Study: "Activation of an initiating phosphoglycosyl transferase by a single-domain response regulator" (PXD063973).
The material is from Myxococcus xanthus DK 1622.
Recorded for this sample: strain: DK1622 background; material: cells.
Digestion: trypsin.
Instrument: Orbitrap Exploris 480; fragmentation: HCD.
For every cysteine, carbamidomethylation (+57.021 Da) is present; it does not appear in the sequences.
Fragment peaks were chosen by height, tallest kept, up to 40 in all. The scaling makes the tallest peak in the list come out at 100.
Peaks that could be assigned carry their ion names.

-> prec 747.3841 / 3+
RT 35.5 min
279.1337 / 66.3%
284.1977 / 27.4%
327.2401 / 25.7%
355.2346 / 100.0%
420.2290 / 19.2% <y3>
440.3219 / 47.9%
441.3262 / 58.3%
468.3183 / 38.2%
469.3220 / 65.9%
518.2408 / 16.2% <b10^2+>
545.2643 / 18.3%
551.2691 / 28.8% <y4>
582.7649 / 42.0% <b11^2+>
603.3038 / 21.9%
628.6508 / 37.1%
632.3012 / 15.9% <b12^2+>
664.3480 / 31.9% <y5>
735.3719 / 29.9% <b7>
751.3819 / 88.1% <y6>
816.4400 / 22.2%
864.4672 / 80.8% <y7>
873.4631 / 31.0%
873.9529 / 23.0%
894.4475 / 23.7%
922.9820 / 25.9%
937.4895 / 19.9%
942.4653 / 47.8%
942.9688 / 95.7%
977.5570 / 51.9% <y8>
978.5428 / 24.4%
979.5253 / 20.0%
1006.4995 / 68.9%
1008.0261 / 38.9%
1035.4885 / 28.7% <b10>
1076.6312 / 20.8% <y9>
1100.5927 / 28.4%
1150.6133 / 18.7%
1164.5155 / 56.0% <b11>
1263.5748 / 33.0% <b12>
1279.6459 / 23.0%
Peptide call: KSAVYDADGQEVLISLMCIK
How sure: 0.90
Also possible: none close
Monoisotopic mass: 2239.1228 Da
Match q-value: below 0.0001
Protein: Uncharacterized protein (MXAN_5324, Q1D1J9)
Precursor neutral mass: 2239.130 Da
Order not shown by the fragments: K1-A7, D8-Q10, C18-K20